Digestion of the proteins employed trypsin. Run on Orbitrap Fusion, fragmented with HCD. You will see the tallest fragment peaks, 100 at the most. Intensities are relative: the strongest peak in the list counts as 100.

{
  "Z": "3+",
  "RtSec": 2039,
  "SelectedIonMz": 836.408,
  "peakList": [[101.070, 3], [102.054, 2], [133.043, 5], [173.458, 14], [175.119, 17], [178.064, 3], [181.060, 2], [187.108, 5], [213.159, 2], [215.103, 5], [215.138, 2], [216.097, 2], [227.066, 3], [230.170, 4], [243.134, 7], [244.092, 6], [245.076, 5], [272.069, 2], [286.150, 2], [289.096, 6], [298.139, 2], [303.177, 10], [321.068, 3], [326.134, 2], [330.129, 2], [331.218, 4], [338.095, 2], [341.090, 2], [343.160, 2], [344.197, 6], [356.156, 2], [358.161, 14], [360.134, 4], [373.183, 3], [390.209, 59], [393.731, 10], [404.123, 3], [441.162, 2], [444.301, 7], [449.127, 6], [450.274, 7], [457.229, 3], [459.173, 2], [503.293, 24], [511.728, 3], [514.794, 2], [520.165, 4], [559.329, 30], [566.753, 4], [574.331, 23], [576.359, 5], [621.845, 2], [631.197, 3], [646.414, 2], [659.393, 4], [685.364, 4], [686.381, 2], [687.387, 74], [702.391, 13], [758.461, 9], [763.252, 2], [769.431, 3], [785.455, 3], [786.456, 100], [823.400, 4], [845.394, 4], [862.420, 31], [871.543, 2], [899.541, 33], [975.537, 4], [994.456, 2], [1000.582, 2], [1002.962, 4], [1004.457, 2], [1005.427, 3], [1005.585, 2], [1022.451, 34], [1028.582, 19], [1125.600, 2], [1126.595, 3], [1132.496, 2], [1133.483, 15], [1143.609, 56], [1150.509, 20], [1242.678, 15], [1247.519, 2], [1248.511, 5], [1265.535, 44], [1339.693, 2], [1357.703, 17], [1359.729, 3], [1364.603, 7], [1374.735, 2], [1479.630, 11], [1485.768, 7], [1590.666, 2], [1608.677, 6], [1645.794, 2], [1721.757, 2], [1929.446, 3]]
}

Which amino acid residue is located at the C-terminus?
Residue: arginine (R).

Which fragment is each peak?
175.119 [y_1 +R], 303.177 [y_2 +Q], 390.209 [y_3 +S], 503.293 [y_4 +L], 574.331 [y_5 +A], 702.391 [y_6 +Q], 862.420 [y_7 +C[Carbamidomethyl]], 1022.451 [y_8 +C[Carbamidomethyl]], 511.728 [y_8²⁺], 1150.509 [y_9 +Q], 1265.535 [y_10 +D], 1364.603 [y_11 +V], 1479.630 [y_12 +D], 1608.677 [y_13 +E], 1721.757 [y_14 +L], 331.218 [b_1 +[TMT6plex]-T], 444.301 [b_2 +L], 559.329 [b_3 +D], 687.387 [b_4 +Q], 786.456 [b_5 +V], 899.541 [b_6 +L], 1028.582 [b_7 +E], 1143.609 [b_8 +D], 1242.678 [b_9 +V], 1357.703 [b_10 +D], 1485.768 [b_11 +Q], 1645.794 [b_12 +C[Carbamidomethyl]], 286.150 [y_2-NH3], 373.183 [y_3-NH3], 685.364 [y_6-NH3], 845.394 [y_7-NH3], 1005.427 [y_8-NH3], 1132.496 [y_9-H2O], 1133.483 [y_9-NH3], 566.753 [y_9-H2O²⁺], 1247.519 [y_10-H2O], 1248.511 [y_10-NH3], 1590.666 [y_13-H2O], 769.431 [b_5-NH3], 1125.600 [b_8-H2O], 1339.693 [b_10-H2O], 659.393 [a_4], 758.461 [a_5], 871.543 [a_6], 1000.582 [a_7], 187.108 [internal DV-CO], 213.159 [internal VL], 215.103 [internal DV], 215.138 [internal LE-CO], 216.097 [internal SQ], 227.066 [internal ED-H2O], 243.134 [internal LE], 244.092 [internal DQ], 245.076 [internal ED], 289.096 [internal QC[Carbamidomethyl]], 321.068 [internal C[Carbamidomethyl]C[Carbamidomethyl]], 330.129 [internal DVD], 343.160 [internal DQV], 358.161 [internal LED], 360.134 [internal C[Carbamidomethyl]QA], 404.123 [internal DQC[Carbamidomethyl]], 449.127 [internal QC[Carbamidomethyl]C[Carbamidomethyl]], 457.229 [internal VLED], 459.173 [internal EDVD], 520.165 [internal C[Carbamidomethyl]C[Carbamidomethyl]QA], 101.070 [imm(Q)], 102.054 [imm(E)], 133.043 [imm(C(cam))], 230.170 [whole tag]

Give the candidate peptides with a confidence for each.
[TMT6plex]-TLDQVLEDVDQC[Carbamidomethyl]C[Carbamidomethyl]QALSQR
How sure: firm, 99%
Could also be: n/a